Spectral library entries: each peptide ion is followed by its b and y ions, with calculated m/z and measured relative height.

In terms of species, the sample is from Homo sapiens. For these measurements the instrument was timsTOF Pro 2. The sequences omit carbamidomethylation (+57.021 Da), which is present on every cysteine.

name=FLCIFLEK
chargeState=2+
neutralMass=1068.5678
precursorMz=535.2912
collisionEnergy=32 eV
Product m/z norm. int.  annotation
-----------------------------------
261.160     42          b2
276.155     18          y2
389.239     65          y3
421.190     64          b3
534.274     46          b4
536.308     100         y4
649.392     44          y5
681.343     12          b5
809.423     92          y6
922.507     30          y7

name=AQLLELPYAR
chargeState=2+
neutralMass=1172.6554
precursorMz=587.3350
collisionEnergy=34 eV
Product m/z norm. int.  annotation
-----------------------------------
313.187     61          b3
409.219     24          y3
426.271     21          b4
506.272     20          y4
555.314     21          b5
619.356     16          y5
748.399     100         y6
861.483     67          y7
928.514     7           b8
974.567     81          y8

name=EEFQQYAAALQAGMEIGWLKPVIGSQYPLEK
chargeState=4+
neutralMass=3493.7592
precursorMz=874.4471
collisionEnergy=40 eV
Product m/z norm. int.  annotation
-----------------------------------
406.161     38          b3
486.292     62          y4
534.219     19          b4
615.840     54          y11^2
649.356     61          y5
662.278     28          b5
679.888     52          y12^2
736.430     42          y13^2
777.414     36          y6
825.341     56          b6
829.469     71          y14^2
857.980     62          y15^2
864.446     23          y7
896.378     77          b7
914.522     52          y16^2
921.468     50          y8
967.416     93          b8
979.043     24          y17^2
1034.552    27          y9
1038.453    81          b9
1044.564    51          y18^2
1073.074    86          y19^2
1108.593    100         y20^2
1133.620    5           y10
1151.537    34          b10
1172.622    66          y21^2
1229.164    42          y22^2
1230.673    30          y11
1264.683    29          y23^2
1279.595    26          b11
1300.201    44          y24^2
1335.720    38          y25^2
1358.768    31          y12
1471.852    28          y13

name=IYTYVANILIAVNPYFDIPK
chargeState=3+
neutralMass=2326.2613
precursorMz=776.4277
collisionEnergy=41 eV
Product m/z norm. int.  annotation
-----------------------------------
472.277     43          y4
619.345     48          y5
640.334     59          b5
825.414     100         b7
879.461     72          y7
938.498     46          b8
993.504     62          y8
1163.609    67          y10
1276.694    28          y11

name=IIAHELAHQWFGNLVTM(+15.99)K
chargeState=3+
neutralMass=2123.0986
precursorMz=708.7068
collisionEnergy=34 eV
Product m/z norm. int.  annotation
-----------------------------------
294.148     31          y2
395.196     37          y3
435.271     31          b4
443.251     46          b8^2
494.264     28          y4
507.280     39          b9^2
556.284     43          y9^2
564.314     100         b5
600.320     55          b10^2
607.348     33          y5
620.313     39          y10^2
673.854     37          b11^2
677.398     30          b6
688.843     38          y11^2
702.365     48          b12^2
721.391     26          y6
724.361     17          y12^2
748.435     49          b7
759.386     38          b13^2
778.413     19          y7
780.903     48          y13^2
815.928     52          b14^2
845.424     36          y14^2
865.462     37          b15^2
885.494     49          b8
913.954     62          y15^2
915.986     32          b16^2
925.481     22          y8
949.473     45          y16^2
989.504     24          b17^2
1006.015    39          y17^2
1013.553    10          b9
1111.560    29          y9
1199.632    8           b10
1239.619    10          y10
1376.678    30          y11
1447.715    4           y12
1630.849    32          b14

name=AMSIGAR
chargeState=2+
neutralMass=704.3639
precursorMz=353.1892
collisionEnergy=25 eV
Product m/z norm. int.  annotation
-----------------------------------
246.156     14          y2
290.117     12          b3
303.178     18          y3
416.262     45          y4
503.294     100         y5
634.334     11          y6

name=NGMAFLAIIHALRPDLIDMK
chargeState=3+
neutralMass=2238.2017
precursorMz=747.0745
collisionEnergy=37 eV
Product m/z norm. int.  annotation
-----------------------------------
278.153     16          y2
303.112     28          b3
374.149     40          b4
393.180     14          y3
494.268     25          y8^2
506.264     25          y4
521.218     40          b5
619.348     10          y5
634.302     30          b6
654.858     47          y11^2
705.339     22          b7
711.400     46          y12^2
767.942     67          y13^2
803.461     39          y14^2
810.938     29          b15^2
818.423     19          b8
831.428     41          y7
860.003     71          y15^2
924.022     24          b17^2
933.537     100         y16^2
969.056     92          y17^2
981.535     42          b18^2
987.529     11          y8
1034.576    29          y18^2
1047.055    37          b19^2
1063.087    52          y19^2
1068.566    26          b10
1100.613    28          y9
1171.650    21          y10
1308.709    21          y11

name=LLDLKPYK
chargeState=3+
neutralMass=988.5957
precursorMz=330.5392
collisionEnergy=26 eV
Product m/z norm. int.  annotation
-----------------------------------
310.176     98          y2
342.202     53          b3
407.229     100         y3
422.252     41          b7^2
535.324     46          y4
648.408     70          y5
763.435     41          y6